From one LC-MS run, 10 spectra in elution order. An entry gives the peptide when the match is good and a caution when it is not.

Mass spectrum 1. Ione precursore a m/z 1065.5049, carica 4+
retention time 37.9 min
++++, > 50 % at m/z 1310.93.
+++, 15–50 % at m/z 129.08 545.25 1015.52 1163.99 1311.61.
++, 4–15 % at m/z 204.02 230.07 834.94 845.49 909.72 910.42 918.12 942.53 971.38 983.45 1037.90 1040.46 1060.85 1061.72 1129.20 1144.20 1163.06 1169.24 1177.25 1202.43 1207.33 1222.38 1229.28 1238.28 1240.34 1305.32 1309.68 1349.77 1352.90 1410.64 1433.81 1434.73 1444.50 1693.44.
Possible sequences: {"VTKPDLVHQEAVDKEESYESSGEHESLTMESLKPDEGK via the M+1 peak": "85%", "something else": "15%"}
Peak assignments: 204.02 -> y2 | 545.25 -> y5 | 1434.73 -> y13 | 1177.25 -> y21++ | 1349.77 -> y24++ | 1037.90 -> y28+++ | 1169.24 -> y31+++ | 1202.43 -> y32+++ | 1310.93 -> y35+++ | 845.49 -> b15++ | 909.72 -> b16++ | 942.53 -> b25+++ | 971.38 -> b26+++ | 1693.44 -> b30++ | 1129.20 -> b30+++ | 1309.68 -> b35+++ | 129.08 -> y1-H2O | 1060.85 -> parent-H2O++++

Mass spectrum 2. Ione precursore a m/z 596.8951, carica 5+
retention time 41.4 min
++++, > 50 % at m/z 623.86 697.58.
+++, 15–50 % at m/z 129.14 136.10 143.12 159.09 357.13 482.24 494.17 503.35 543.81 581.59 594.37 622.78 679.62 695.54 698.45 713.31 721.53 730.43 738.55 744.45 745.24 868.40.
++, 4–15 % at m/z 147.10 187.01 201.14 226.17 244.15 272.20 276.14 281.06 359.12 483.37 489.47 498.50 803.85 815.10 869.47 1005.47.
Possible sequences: {"VRHFSQSEDTGNEVFGALHEEQPLPR via the M+1 peak": "90%"}
Peak assignments: 272.20 -> y2 | 482.24 -> y4 | 1005.47 -> y8 | 503.35 -> y8++ | 623.86 -> y11++ | 697.58 -> y12++ | 498.50 -> y13+++ | 543.81 -> b9++ | 594.37 -> b10++ | 622.78 -> b11++ | 679.62 -> b12++ | 744.45 -> b13++ | 868.40 -> y7 or y15++

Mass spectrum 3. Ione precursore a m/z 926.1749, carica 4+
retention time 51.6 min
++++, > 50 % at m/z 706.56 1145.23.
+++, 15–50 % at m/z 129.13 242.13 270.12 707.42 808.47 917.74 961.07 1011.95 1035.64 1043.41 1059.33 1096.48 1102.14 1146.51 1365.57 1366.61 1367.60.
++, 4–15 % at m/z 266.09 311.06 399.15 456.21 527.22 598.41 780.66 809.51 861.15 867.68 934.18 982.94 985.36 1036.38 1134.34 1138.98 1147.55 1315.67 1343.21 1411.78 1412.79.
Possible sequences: {"(+42.01)-AGVEQAASFGGHLNGDLDPDDREEGTSSTAEEAAKK": "35%", "something else": "65%"}
Peak assignments: 961.07 -> y18++ | 1343.21 -> y25++ | 982.94 -> y28+++ | 1011.95 -> y29+++ | 1035.64 -> y30+++ | 1059.33 -> y31+++ | 1102.14 -> y32+++ | 1145.23 -> y33+++ | 270.12 -> b3 | 399.15 -> b4 | 527.22 -> b5 | 598.41 -> b6 | 861.15 -> b25+++ | 129.13 -> y1-H2O | 242.13 -> a3 | 934.18 -> y27+++ or y9

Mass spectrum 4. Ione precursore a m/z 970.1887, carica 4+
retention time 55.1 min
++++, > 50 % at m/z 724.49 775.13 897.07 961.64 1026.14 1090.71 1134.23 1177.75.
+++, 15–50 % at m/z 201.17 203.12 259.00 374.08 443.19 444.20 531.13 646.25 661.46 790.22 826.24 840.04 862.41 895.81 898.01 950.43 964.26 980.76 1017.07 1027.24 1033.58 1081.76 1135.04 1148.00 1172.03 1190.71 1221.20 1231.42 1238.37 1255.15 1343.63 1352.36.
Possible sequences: {"AMAQEDSESLEEDSSSEEEDETPAQATPLGRLPQAK via the M+2 peak": "90%"}
Peak assignments: 443.19 -> y4 | 724.49 -> y14++ | 775.13 -> y15++ | 897.07 -> y17++ | 961.64 -> y18++ | 1026.14 -> y19++ | 1090.71 -> y20++ | 1134.23 -> y21++ | 1177.75 -> y22++ | 1221.20 -> y23++ | 895.81 -> y25+++ | 203.12 -> b2 | 531.13 -> b5 | 646.25 -> b6 | 862.41 -> b8 | 201.17 -> y2-NH3 | 1081.76 -> y20-H2O++ | 1033.58 -> b19-H2O++ | 374.08 -> a4

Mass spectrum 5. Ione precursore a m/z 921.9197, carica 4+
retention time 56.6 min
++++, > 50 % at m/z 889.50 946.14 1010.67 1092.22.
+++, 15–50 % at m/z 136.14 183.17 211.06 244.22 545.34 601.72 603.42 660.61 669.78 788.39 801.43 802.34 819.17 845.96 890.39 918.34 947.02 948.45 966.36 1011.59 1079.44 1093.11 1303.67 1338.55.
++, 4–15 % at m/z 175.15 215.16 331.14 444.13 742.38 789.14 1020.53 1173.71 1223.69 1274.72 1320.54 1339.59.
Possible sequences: {"EDM(+15.99)TRSTELGSDYYELSDSRGSAQESLDTISPK via the M+1 peak": "99%"}
Peak assignments: 244.22 -> y2 | 331.14 -> y3 | 545.34 -> y5 | 788.39 -> y15++ | 845.96 -> y16++ | 889.50 -> y17++ | 946.14 -> y18++ | 1010.67 -> y19++ | 1092.22 -> y20++ | 1173.71 -> y21++ | 1274.72 -> y23++ | 966.36 -> b8 | 1079.44 -> b9 | 1338.55 -> b12 | 669.78 -> b12++ | 948.45 -> b8-H2O | 1320.54 -> b12-H2O | 136.14 -> Imm-Y | 1339.59 -> b12 isotope

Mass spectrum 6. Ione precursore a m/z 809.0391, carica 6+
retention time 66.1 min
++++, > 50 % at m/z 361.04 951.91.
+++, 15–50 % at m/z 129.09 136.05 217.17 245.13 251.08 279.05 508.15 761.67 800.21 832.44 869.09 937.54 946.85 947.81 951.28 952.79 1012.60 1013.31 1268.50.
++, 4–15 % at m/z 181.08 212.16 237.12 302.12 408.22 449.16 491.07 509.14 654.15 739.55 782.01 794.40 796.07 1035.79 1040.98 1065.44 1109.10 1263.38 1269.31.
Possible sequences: {"DYETYQPFPNSTRNYDESFFEDQVHHRPPASEYTMHLGLK via the M+3 peak": "80%", "something else": "20%"}
Peak assignments: 869.09 -> y15++ | 937.54 -> y16++ | 1268.50 -> y32+++ | 279.05 -> b2 | 408.22 -> b3 | 129.09 -> y1-H2O | 491.07 -> b4-H2O | 654.15 -> b5-H2O | 251.08 -> a2 | 136.05 -> Imm-Y

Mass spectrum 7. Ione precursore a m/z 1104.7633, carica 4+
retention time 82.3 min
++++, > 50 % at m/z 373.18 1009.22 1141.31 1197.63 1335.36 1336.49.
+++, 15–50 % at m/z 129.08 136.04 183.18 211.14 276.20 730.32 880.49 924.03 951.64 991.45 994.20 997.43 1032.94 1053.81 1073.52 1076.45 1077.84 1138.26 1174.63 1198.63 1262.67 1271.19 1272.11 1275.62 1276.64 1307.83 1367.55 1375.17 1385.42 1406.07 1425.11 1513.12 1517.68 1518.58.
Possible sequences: {"KPQSYEDHIESQSEDQYSELFQVQEITTDDIDLEPEK via the M+3 peak": "90%"}
Peak assignments: 276.20 -> y2 | 373.18 -> y3 | 730.32 -> y6 | 1073.52 -> y9 | 1174.63 -> y10 | 1275.62 -> y11 | 1517.68 -> y13 | 951.64 -> b16++ | 1032.94 -> b17++ | 1076.45 -> b18++ | 1141.31 -> b19++ | 1197.63 -> b20++ | 1271.19 -> b21++ | 1335.36 -> b22++ | 1513.12 -> b25++ | 1009.22 -> b25+++ | 129.08 -> y1-H2O | 136.04 -> Imm-Y | 1276.64 -> y11 isotope | 1518.58 -> y13 isotope

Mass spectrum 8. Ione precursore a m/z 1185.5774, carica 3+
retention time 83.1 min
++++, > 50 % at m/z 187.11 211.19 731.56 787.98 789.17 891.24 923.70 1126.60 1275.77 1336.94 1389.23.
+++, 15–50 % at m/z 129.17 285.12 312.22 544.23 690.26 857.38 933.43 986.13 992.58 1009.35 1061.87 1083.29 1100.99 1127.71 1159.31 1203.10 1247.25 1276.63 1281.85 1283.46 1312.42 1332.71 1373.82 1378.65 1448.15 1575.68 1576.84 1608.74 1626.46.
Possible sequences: {"GGTSPYNTLIAESVGFN(+0.98)PSSPPVFNSPGSYREPK": "45%", "GGTSPYNTLIAESVGFNPSSPPVFN(+0.98)SPGSYREPK": "25%", "something else": "30%"}
Peak assignments for the first candidate: 187.11 -> y3++ | 933.43 -> y8 | 1281.85 -> y11 | 787.98 -> y14++ | 923.70 -> y17++ | 1083.29 -> y20++ | 1332.71 -> y25++ | 891.24 -> b9 | 129.17 -> y1-H2O | 285.12 -> b4-H2O

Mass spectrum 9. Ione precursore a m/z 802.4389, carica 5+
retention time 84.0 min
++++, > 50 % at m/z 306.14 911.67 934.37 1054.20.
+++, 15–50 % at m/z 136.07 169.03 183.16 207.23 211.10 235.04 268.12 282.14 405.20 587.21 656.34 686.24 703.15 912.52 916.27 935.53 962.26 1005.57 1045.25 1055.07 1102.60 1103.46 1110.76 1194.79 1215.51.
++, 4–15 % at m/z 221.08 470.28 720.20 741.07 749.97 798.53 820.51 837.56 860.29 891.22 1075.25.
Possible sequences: {"SFAVPAIPPPGPPLYDPALPSTPLLSQQALNHHIHSVK via the M+1 peak": "90%"}
Peak assignments: 470.28 -> y4 | 720.20 -> y6 | 749.97 -> y13++ | 911.67 -> y16++ | 962.26 -> y17++ | 1005.57 -> y18++ | 1054.20 -> y19++ | 1110.76 -> y20++ | 1194.79 -> y22++ | 235.04 -> b2 | 306.14 -> b3 | 405.20 -> b4 | 686.24 -> b7 | 1045.25 -> y19-H2O++ | 207.23 -> a2 | 741.07 -> y20+++ or y13-H2O++ | 136.07 -> Imm-Y

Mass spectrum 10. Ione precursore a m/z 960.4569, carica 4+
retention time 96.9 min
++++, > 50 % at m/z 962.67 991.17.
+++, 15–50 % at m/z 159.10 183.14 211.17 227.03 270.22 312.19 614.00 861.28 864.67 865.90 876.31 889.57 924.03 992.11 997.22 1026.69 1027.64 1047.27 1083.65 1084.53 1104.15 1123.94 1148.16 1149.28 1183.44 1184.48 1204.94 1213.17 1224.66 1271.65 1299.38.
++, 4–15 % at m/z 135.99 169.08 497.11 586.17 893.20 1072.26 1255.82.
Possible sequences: {"AGPEADKEQAWDDEENAGPVLQFDYEALANRLFK via the M+2 peak": "85%", "something else": "15%"}
Peak assignments: 861.28 -> y7 | 1224.66 -> y10 | 962.67 -> y16++ | 991.17 -> y17++ | 1026.69 -> y18++ | 1083.65 -> y19++ | 1148.16 -> y20++ | 1255.82 -> y33+++ | 997.22 -> b10 | 1183.44 -> b11 | 893.20 -> b16++ | 135.99 -> Imm-Y | 159.10 -> Imm-W

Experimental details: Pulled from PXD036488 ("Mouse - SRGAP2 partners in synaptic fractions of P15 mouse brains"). Material from Mus musculus was analysed. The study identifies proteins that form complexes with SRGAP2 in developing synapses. Conditions of this sample: strain: Swiss; material: brain synaptic membrane fraction; time: postnatal day 15; extract: co-immunoprecipitation, on-bead tryptic digest. Proteolytic enzyme: trypsin. Fragmentation by HCD; spectra measured on Orbitrap Fusion. The fragment scans are low resolution (about ±0.5 m/z).